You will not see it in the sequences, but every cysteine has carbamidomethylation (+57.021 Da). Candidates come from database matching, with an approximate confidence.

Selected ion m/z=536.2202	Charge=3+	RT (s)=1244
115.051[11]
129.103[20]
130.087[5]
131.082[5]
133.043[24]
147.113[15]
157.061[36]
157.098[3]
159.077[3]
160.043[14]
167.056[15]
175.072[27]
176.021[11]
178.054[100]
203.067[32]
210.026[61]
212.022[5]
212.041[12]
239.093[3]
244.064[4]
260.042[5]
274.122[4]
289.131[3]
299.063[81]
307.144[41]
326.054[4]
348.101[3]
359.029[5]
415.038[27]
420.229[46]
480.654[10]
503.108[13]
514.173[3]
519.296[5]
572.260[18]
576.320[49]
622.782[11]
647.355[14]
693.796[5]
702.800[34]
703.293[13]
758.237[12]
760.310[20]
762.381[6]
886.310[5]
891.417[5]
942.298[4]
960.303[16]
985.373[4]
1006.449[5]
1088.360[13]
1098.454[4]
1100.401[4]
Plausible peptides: {"SDCTHDEDAGVICK": 0.99}
Molecular formula: C62H99N19O27S2 | Monoisotopic mass: 1605.6399 Da | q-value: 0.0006 | From protein: Lysyl oxidase homolog 3 (LOXL3, P58215) | Protein positions: 132-145 | Protein's organism: Homo sapiens | Observed mass: 1605.639 Da | Residues the ladder does not order: none
Ion assignments: y5 at 576.320, y3 at 420.229, y2 at 307.144, y12++ at 702.800, b2 at 203.067, a2 at 175.072, immonium C(cam) at 133.043, y1-H2O at 129.103, y13++ at 760.310, y10++ at 572.260, b8 at 960.303, y1 at 147.113, y6 at 647.355, b10 at 1088.360, y11++ at 622.782, b8++ at 480.654, y7 at 762.381, y9 at 1006.449, y4 at 519.296, y1-NH3 at 130.087, y8 at 891.417, y12-H2O++ at 693.796, internal-IC at 274.122, b8-H2O at 942.298, internal-DCTH at 514.173, internal-GV at 157.098

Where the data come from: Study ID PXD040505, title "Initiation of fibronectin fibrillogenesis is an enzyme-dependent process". Derived from Homo sapiens. Proteins were proteolysed with trypsin. The method of fragmentation was HCD.